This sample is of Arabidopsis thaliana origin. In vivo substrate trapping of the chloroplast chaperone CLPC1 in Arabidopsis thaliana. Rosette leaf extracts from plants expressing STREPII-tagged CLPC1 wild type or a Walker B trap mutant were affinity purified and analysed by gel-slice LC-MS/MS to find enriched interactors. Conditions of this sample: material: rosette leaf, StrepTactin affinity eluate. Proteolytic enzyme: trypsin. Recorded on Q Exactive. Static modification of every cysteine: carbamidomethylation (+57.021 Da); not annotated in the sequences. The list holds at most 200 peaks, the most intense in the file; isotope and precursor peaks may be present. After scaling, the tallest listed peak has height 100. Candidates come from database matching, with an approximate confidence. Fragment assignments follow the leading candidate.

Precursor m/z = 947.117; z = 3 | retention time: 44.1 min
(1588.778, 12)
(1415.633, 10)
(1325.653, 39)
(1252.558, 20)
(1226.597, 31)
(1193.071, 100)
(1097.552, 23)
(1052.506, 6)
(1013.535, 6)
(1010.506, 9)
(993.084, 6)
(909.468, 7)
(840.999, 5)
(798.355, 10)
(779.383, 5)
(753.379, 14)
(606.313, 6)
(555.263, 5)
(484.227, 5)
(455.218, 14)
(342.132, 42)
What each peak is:
y5: 606.313
y6 +F: 753.379
y8 +GV: 909.468
y9 +T: 1010.506
y10 +S: 1097.552
y11 +E: 1226.597
y12 +V: 1325.653
y22^2: 1193.071
b3 +PED: 342.132
b4 +I: 455.218
b12: 1252.558
b13 +Y: 1415.633
internal-PWAEA: 555.263
Sequence: PEDIPWAEAGADYVVESTGVFTDKDK [90%]
Monoisotopic mass: 2838.3236 Da
Bond coverage: 11 of 25
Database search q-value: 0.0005
Neutral mass: 2838.329 Da